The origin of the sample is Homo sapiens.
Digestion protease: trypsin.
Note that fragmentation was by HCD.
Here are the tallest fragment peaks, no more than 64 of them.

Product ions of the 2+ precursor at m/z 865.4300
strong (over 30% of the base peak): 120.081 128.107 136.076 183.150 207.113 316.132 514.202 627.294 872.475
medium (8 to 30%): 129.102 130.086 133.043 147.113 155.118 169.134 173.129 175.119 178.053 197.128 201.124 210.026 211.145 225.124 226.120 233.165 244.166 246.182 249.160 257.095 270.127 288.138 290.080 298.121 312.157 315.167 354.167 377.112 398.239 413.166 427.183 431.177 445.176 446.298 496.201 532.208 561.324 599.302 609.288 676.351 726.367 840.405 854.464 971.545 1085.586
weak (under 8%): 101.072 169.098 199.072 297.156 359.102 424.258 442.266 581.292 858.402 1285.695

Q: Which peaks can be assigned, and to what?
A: 147.113 (y1+ +K), 246.182 (y2+ +V), 446.298 (y4+ +SL), 561.324 (y5+ +D), 676.351 (y6+ +D), 872.475 (y8+ +PV), 971.545 (y9+ +V), 1085.586 (y10+ +N), 1285.695 (y12+ +SL), 316.132 (b2+ +(+42.01)-IC(+57.02)), 445.176 (b3+ +E), 532.208 (b4+ +S), 858.402 (b7+ +LNV), 129.102 (y1-H2O+), 130.086 (y1-NH3+), 854.464 (y8-H2O+), 298.121 (b2-H2O+), 514.202 (b4-H2O+), 128.107 (a1+), 288.138 (a2+), 169.134 (internal VP-CO), 173.129 (internal SL-CO), 197.128 (internal VP), 201.124 (internal SL), 290.080 (internal C(+57.02)E), 297.156 (internal SLN-H2O), 312.157 (internal PVD), 315.167 (internal SLN), 359.102 (internal C(+57.02)ES-H2O), 377.112 (internal C(+57.02)ES), 424.258 (internal LNVP), 427.183 (internal PVDD), 431.177 (internal DDSL), 133.043 (imm. C(cam))

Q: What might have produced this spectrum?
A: (+42.01)-IC(+57.02)ESLNVPVDDSLVK (fairly confident)